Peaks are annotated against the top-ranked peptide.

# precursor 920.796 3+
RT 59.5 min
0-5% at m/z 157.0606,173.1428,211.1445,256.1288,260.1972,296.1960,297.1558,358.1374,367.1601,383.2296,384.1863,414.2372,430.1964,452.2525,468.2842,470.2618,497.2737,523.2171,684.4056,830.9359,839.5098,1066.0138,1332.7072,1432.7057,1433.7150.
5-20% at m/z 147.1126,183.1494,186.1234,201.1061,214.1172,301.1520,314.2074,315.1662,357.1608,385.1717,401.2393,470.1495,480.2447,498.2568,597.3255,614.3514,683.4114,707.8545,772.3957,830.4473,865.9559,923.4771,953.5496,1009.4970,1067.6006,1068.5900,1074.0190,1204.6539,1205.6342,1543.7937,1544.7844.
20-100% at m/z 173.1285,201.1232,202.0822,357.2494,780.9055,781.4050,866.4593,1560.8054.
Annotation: 147.1126 -> y1 +K | 260.1972 -> y2 +L | 357.2494 -> y3 +P | 683.4114 -> y6 +PTQ | 839.5098 -> y7 +R | 953.5496 -> y8 +N | 1067.6006 -> y9 +N | 1204.6539 -> y10 +H | 1332.7072 -> y11 +Q | 1560.8054 -> y13 +PM | 780.9055 -> y13^2 | 830.4473 -> y14^2 +V | 865.9559 -> y15^2 +A | 923.4771 -> y16^2 +N(+0.98) | 1009.4970 -> y18^2 +GD | 1074.0190 -> y19^2 +E | 201.1232 -> b2 +SL | 314.2074 -> b3 +L | 401.2393 -> b4 +S | 614.3514 -> b6 +NV | 468.2842 -> y4-17 | 772.3957 -> y13-17^2 | 296.1960 -> b3-18 | 383.2296 -> b4-18 | 497.2737 -> b5-18 | 498.2568 -> b5-17 | 597.3255 -> b6-17 | 173.1285 -> a2 | 183.1494 -> internal PL-28 | 186.1234 -> internal NV-28 | 202.0822 -> internal SN | 211.1445 -> internal PL | 214.1172 -> internal NV | 297.1558 -> internal LSN-18 | 301.1520 -> internal SNV | 315.1662 -> internal LSN | 357.1608 -> internal PMQ | 414.2372 -> internal LSNV | 430.1964 -> internal SNVE | 781.4050 -> y13^2 isotope | 866.4593 -> y15^2 isotope
Proposed peptide: SLLSNVEGDN(+0.98)AVPMQHNNRPTQPLK - confident
PTMs: deamidation on N10 | Monoisotopic mass: 2759.3661 Da | Intensity explained: 83% | Backbone bonds with an ion: 18 of 24 | Protein match: Carbonic anhydrase 1 (CA1, P00915) | Location: 229-253 | Precursor neutral mass: 2759.366 Da | Residues the ladder does not order: S1-L2, N5-V6, G8-D9, P13-M14, P20-Q22

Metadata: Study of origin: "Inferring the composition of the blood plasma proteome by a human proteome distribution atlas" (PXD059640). The sample was obtained from Homo sapiens. Digested with trypsin. Tandem mass spectra were obtained on Q Exactive by means of HCD fragmentation.